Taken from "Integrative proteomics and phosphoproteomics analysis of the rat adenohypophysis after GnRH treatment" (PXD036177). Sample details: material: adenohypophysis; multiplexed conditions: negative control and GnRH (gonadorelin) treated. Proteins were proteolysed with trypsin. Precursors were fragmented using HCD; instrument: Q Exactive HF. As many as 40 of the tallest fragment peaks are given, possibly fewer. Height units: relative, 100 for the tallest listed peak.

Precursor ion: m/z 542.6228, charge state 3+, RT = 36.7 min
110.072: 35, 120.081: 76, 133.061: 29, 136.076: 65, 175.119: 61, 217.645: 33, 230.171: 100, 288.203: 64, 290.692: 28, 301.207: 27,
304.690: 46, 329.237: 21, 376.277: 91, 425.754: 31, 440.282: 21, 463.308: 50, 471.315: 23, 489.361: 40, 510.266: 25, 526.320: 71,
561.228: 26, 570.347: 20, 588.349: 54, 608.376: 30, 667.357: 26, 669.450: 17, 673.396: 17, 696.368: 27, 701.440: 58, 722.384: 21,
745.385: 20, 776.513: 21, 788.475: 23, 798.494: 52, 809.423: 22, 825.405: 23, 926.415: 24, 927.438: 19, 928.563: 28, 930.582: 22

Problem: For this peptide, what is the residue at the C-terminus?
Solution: R = arginine.

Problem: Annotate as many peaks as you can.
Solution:
mz,ion
175.119,y(1) +R
510.266,y(4) +TSF
696.368,y(6) +SV
825.405,y(7) +E
301.207,b(1) +(+229.16)-A
526.320,b(3) +PQ
120.081,Imm-F
230.171,whole tag

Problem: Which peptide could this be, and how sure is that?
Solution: (+229.16)-APQFQESVTSFR (99%)

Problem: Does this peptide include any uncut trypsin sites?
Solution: The peptide contains none.